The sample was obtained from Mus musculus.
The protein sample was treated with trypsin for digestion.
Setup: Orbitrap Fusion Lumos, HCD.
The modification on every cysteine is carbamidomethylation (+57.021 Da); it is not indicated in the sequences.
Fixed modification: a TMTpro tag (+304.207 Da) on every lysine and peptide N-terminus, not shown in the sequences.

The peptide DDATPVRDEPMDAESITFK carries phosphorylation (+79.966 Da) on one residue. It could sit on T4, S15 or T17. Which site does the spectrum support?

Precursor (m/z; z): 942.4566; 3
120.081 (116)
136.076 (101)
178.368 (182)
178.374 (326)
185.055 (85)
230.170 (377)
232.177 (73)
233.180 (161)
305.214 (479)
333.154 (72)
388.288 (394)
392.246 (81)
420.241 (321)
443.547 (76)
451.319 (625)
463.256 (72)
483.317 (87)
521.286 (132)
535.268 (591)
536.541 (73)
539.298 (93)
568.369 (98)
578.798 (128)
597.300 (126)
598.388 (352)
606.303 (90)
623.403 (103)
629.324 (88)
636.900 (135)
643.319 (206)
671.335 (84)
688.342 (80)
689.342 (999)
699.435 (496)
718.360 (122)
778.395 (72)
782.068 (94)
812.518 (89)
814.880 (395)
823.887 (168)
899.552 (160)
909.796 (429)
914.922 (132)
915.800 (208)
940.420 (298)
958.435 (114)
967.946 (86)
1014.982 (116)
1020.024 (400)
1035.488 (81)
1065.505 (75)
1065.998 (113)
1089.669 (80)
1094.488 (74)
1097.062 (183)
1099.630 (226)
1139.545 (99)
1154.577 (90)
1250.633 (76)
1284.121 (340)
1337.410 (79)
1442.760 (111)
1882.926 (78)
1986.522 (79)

The answer is T4, corresponding to DDAT(+79.97)PVRDEPMDAESITFK. The assignment to T4 agrees with y5 at 899.552, y15++ at 1020.024 and y7 at 1099.630, while the assignment to S15 does not. Evidence: y3 at 699.435, y15++ at 1020.024 and y7 at 1099.630. Fits T4. Does not fit T17.

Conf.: near certain
Fragment matches: y1 451.319, y2 598.388, y3 699.435, y4 812.518, y5 899.552, y7 1099.630, y10 1442.760, y15++ 1020.024, b1 420.241, b2 535.268, b3 606.303, b7 1139.545, y17-H3PO4++ 1097.062, y18-H3PO4++ 1154.577, b4-H3PO4 689.342, b7-H3PO4++ 521.286, b8-H3PO4++ 578.798, b9-H3PO4++ 643.319, b12-H3PO4++ 814.880, b14-H3PO4++ 914.922, b15-H3PO4++ 958.435, b16-H3PO4++ 1014.982, b17-H3PO4++ 1065.505, a1 392.246, p-H3PO4+++ 909.796, int. PVRDE 597.300, F immonium 120.081, whole tag 305.214, b17-H3PO4++ iso1 1065.998